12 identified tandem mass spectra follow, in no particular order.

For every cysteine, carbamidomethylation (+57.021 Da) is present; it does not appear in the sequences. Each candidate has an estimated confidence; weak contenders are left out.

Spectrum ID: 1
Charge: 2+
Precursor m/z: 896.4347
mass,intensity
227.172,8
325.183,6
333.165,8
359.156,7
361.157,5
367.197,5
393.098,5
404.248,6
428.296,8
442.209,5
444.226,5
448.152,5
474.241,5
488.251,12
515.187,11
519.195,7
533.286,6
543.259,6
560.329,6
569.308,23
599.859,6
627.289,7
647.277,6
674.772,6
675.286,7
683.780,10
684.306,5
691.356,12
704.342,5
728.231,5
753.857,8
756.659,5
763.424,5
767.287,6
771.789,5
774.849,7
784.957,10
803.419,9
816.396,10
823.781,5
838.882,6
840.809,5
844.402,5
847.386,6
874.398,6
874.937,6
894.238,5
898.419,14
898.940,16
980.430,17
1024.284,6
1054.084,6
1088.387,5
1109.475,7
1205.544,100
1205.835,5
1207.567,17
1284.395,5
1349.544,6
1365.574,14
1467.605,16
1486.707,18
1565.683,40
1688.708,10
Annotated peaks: y4+ at 404.25; y5+ at 533.29; y7+ at 691.36; y9+ at 980.43; y11+ at 1205.54; y12+ at 1365.57; y14+ at 1565.68; b2+ at 227.17; y12-NH3++ at 674.77; b5-H2O+ at 569.31; internal PQCE at 515.19
Proposed sequence: LIVTCPQCEGTESGIK (90%)

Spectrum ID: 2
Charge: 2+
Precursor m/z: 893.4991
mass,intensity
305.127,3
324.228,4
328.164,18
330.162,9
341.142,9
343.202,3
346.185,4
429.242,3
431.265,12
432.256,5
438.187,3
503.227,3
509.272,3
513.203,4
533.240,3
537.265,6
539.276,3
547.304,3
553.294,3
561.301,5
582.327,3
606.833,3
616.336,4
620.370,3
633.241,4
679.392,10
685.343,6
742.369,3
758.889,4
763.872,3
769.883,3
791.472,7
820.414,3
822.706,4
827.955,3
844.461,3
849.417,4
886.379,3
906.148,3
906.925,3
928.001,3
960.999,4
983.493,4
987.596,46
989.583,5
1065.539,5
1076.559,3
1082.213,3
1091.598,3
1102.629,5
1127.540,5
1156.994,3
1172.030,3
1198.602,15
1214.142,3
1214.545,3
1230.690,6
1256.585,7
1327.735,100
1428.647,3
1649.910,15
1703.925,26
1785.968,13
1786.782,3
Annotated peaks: y4+ at 432.26; y7+ at 791.47; y9+ at 987.60; y10+ at 1102.63; y11+ at 1230.69; y12+ at 1327.74; b3+ at 346.19; y11-H2O++ at 606.83; y15-H2O++ at 827.96; b3-H2O+ at 328.16; b10-NH3+ at 1091.60; internal PQDPV at 537.27
Proposed sequence: LTMIPQDPVLFVGTVR (90%)

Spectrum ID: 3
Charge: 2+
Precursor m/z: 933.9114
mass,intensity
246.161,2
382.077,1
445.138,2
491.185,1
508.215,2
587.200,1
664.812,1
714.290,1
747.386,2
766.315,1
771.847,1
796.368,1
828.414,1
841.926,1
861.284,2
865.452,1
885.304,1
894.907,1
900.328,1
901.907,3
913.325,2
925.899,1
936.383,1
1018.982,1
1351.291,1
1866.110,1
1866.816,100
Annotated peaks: y2+ at 246.16; y4+ at 508.22; y6+ at 766.32; b7+ at 828.41; y4-NH3+ at 491.19; precursor-CH4SO++ at 901.91; precursor+ at 1866.82
Proposed sequence: RVIENTDGSEEEM[Oxidation]DAR (90%)

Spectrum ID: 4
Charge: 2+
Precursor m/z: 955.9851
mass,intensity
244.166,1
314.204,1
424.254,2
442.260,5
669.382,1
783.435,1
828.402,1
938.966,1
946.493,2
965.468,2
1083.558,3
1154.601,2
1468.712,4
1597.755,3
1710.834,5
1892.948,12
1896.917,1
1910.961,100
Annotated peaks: y2+ at 244.17; y4+ at 442.26; y6+ at 669.38; y7+ at 783.44; y8+ at 946.49; y9+ at 1083.56; y10+ at 1154.60; y13+ at 1468.71; y14+ at 1597.76; y15+ at 1710.83; b3+ at 314.20; b8+ at 828.40; b9+ at 965.47; y4-H2O+ at 424.25; precursor+ at 1910.96
Proposed sequence: SLLEGQEAHYNNLPTPK (99%)

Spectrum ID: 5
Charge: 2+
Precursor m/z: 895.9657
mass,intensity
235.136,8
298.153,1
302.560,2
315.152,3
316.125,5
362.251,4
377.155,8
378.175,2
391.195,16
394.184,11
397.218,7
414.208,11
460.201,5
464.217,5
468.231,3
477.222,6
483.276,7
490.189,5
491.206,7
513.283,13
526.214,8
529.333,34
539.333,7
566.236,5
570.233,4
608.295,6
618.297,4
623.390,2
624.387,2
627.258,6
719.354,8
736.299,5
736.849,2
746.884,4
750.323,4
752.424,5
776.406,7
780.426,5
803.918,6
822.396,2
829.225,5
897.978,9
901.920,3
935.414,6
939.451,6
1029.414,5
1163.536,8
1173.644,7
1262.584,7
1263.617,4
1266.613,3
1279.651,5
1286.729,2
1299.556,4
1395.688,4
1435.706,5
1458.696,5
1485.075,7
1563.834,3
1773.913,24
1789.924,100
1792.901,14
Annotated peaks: y5+ at 529.33; y11+ at 1173.64; y12+ at 1286.73; b3+ at 377.16; b5+ at 618.30; b6+ at 719.35; b8+ at 935.41; b10+ at 1163.54; b11+ at 1262.58
Proposed sequence: [Gln->pyro-Glu]-QQHQLTESEVVPATLK (90%)

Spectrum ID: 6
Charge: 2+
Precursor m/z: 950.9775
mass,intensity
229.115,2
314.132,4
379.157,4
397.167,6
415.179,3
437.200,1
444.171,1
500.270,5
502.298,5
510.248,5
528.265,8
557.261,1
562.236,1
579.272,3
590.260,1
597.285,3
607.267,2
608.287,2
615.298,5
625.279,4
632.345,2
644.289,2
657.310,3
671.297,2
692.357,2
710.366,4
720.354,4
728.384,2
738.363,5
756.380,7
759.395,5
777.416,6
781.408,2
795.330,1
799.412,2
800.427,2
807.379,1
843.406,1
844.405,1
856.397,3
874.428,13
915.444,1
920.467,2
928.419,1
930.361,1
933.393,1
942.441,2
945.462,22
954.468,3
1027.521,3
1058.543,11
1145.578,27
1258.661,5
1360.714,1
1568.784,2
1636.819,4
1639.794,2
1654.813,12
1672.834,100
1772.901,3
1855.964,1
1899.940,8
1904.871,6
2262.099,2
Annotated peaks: y5+ at 502.30; y7+ at 759.40; y8+ at 874.43; y9+ at 945.46; y10+ at 1058.54; y11+ at 1145.58; y12+ at 1258.66; y16+ at 1672.83; b2+ at 229.12; b7+ at 756.38; b8+ at 843.41; b10+ at 1027.52; y16-H2O+ at 1654.81; b4-H2O+ at 437.20; b6-H2O+ at 625.28; b7-H2O+ at 738.36; a7+ at 728.38; internal PES at 314.13; internal PEST at 415.18; internal ADQE at 444.17; internal PESTI at 528.27; internal PESTIS at 615.30; b8+ iso1 at 844.41
Proposed sequence: EVPESTISLADQELNAGK (90%)

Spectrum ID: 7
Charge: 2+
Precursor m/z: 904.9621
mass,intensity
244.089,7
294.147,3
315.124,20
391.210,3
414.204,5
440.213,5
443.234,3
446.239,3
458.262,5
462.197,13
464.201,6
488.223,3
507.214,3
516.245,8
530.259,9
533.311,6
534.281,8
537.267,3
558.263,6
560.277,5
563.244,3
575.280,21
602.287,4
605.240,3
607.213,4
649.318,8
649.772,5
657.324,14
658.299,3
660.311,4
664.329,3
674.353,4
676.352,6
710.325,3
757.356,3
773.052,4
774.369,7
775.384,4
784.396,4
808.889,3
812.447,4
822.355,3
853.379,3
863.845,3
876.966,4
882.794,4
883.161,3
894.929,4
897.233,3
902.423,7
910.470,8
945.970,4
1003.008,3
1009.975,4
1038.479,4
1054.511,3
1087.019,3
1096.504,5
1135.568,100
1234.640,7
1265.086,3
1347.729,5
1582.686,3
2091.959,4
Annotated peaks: y5+ at 534.28; y6+ at 649.32; y10+ at 1135.57; y11+ at 1234.64; y12+ at 1347.73; b2+ at 244.09; b3+ at 315.12; b4+ at 462.20; b5+ at 575.28; b6+ at 674.35; y8-H2O++ at 446.24; b5-NH3+ at 558.26; b6-NH3+ at 657.32
Proposed sequence: NEAFLVPEFLDTAQSK (90%)

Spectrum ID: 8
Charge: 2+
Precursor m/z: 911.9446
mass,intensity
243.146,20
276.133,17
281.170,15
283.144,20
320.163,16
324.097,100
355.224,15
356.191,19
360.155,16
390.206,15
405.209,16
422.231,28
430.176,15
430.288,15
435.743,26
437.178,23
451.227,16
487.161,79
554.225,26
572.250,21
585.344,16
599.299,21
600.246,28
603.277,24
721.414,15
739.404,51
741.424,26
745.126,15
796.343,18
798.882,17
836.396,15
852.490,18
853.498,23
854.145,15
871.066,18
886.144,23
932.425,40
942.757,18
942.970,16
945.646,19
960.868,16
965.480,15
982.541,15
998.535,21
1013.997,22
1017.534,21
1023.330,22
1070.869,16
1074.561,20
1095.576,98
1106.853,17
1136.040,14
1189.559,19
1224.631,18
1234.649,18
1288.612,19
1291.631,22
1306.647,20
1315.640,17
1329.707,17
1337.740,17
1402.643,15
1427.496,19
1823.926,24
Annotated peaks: y3+ at 422.23; y6+ at 739.40; y7+ at 852.49; y9+ at 1095.58; b2+ at 324.10; b3+ at 487.16; b4+ at 600.25; y3-NH3+ at 405.21; a4+ at 572.25; internal LQN at 356.19; internal CYL at 437.18
Proposed sequence: YCYLQNEIFGLFQK (90%)

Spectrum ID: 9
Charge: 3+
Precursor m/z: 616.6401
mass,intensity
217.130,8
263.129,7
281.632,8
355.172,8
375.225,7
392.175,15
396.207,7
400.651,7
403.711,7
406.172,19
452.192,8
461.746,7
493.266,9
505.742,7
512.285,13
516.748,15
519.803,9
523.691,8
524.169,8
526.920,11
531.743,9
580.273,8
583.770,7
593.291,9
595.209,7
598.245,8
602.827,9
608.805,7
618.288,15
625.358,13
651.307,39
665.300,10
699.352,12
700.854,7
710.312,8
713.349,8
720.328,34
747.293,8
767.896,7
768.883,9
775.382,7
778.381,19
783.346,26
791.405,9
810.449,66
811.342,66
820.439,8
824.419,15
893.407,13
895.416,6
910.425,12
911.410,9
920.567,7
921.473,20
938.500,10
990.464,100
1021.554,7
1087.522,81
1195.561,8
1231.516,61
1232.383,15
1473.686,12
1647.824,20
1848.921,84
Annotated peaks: y3+ at 375.23; y4+ at 512.29; y5+ at 625.36; y7+ at 810.45; y8+ at 938.50; y12++ at 699.35; y14+ at 1647.82; y14++ at 824.42; b5+ at 580.27; b6+ at 651.31; b7+ at 811.34; b7++ at 406.17; b8+ at 910.43; b13+ at 1473.69; y8-NH3+ at 921.47; b5-H2O++ at 281.63; a7+ at 783.35
Proposed sequence: AELHEACVQANLHLDK (99%)

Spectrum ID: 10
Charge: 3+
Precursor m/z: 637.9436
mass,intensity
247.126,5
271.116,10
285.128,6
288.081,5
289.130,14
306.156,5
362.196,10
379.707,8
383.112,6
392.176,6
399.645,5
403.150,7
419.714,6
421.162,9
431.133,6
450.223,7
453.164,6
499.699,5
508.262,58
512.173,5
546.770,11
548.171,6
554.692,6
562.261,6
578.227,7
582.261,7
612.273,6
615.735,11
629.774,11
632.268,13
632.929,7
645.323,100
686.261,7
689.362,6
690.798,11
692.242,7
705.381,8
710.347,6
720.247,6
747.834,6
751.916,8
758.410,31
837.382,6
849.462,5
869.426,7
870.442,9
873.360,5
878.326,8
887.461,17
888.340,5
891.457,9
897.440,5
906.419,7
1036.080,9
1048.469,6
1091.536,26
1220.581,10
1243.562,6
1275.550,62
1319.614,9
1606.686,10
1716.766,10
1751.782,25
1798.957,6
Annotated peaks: y3+ at 508.26; y4+ at 645.32; y5+ at 758.41; y5++ at 379.71; y6+ at 887.46; y8+ at 1091.54; y9+ at 1220.58; y10++ at 690.80; y11++ at 747.83; y13+ at 1751.78; b2+ at 289.13; b5+ at 692.24; b7+ at 878.33; y6-H2O+ at 869.43; y6-NH3+ at 870.44; y12-NH3+ at 1606.69; precursor-NH3+++ at 632.27
Proposed sequence: CKENCEGFELHFWR (99%)

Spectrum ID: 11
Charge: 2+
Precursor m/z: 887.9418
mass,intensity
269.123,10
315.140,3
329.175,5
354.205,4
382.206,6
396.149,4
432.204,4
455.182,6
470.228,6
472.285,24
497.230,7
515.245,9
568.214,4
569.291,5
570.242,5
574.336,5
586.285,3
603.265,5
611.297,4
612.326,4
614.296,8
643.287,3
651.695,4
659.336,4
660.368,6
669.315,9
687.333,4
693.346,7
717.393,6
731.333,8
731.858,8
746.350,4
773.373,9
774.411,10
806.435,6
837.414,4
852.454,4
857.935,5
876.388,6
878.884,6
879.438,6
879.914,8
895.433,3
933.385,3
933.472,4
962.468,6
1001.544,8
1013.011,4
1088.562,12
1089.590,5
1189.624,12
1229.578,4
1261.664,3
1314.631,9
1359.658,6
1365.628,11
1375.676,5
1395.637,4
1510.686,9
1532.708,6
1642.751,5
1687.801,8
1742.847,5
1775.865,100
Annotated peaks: y4+ at 472.29; y6+ at 660.37; y7+ at 774.41; y9+ at 1001.54; y10+ at 1088.56; y11+ at 1189.62; y13+ at 1375.68; b6+ at 515.25; b7+ at 586.29; b8+ at 687.33; b4-H2O+ at 269.12; b5-H2O+ at 382.21; b6-H2O+ at 497.23; b8-H2O+ at 669.32; a8+ at 659.34; precursor-NH3++ at 879.44
Proposed sequence: AGASIDATSINNSTPLSR (90%)

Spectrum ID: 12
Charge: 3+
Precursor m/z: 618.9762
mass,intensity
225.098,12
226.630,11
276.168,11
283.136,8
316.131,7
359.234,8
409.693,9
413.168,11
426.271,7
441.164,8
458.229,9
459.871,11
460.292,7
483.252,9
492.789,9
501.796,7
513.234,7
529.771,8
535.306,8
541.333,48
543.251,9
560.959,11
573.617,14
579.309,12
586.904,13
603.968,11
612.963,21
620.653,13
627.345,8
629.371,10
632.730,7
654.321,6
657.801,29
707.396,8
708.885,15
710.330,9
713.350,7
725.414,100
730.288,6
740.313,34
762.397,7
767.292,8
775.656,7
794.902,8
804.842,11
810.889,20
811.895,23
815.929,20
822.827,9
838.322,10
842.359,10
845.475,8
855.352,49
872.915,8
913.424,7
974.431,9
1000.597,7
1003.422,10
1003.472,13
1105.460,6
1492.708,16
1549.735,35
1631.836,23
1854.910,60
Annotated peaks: y5+ at 541.33; y7+ at 725.41; y9+ at 1000.60; y15++ at 815.93; b2+ at 225.10; b4+ at 441.16; b7+ at 740.31; b8+ at 855.35; b12++ at 657.80; y4-H2O+ at 426.27; y7-H2O+ at 707.40; precursor+ at 1854.91; internal PSPPLS at 579.31
Proposed sequence: SHSEEGLDFKPSPPLSK (90%)

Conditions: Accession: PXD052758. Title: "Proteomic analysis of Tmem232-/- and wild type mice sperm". Material from Mus musculus was analysed. Proteins were proteolysed with trypsin. Run on timsTOF Pro. Where isotope peaks gave a fragment's charge, it was converted to its singly charged m/z.